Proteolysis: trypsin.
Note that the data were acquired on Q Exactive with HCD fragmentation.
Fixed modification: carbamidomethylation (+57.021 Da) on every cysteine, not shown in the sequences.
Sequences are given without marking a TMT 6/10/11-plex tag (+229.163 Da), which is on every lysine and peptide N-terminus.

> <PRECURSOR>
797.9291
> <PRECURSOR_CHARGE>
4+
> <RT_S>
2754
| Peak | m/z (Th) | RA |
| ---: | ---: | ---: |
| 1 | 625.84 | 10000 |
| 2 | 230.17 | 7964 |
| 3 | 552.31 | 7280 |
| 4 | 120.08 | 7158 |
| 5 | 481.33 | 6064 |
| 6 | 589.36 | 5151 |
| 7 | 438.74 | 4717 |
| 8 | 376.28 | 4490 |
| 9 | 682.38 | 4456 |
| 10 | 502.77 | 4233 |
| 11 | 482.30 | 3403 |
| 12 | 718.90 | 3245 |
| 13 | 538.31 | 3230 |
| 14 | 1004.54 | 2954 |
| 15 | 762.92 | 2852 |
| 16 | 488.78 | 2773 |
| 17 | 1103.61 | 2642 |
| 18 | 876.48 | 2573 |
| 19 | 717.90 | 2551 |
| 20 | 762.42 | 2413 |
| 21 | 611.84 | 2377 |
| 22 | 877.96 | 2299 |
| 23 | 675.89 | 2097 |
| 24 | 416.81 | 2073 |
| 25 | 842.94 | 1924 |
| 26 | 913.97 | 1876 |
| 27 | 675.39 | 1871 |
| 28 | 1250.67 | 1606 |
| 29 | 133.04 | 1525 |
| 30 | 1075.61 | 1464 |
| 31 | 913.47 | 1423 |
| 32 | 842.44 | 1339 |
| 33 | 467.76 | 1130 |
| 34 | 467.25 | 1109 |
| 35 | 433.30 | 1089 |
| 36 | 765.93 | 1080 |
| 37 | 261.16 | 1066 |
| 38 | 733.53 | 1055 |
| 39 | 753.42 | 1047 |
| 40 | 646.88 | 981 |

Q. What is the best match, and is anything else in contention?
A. VRFEDGAVFLAACSSGDTDEVKK
Conf.: 99%

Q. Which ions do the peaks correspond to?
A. b9++ = 625.84; tag ion = 230.17; b8++ = 552.31; imm(F) = 120.08; y4++ = 481.33; y6++ = 589.36; b5++ = 438.74; y1 = 376.28; b10++ = 682.38; b7++ = 502.77; y9++ = 718.90; b7 = 1004.54; y10++ isotope = 762.92; b8 = 1103.61; b5 = 876.48; b11++ = 717.90; y10++ = 762.42; y12++ = 877.96; y8++ isotope = 675.89; y3++ = 416.81; y11++ isotope = 842.94; y13++ isotope = 913.97; y8++ = 675.39; b9 = 1250.67; imm(C(cam)) = 133.04; a8 = 1075.61; y13++ = 913.47; y11++ = 842.44; b6++ isotope = 467.76; b6++ = 467.25; int FL = 261.16; y2 = 733.53; b12++ = 753.42; y7++ = 646.88

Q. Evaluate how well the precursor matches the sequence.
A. The deviation from the calculated m/z of 797.9271 is +2.5 ppm.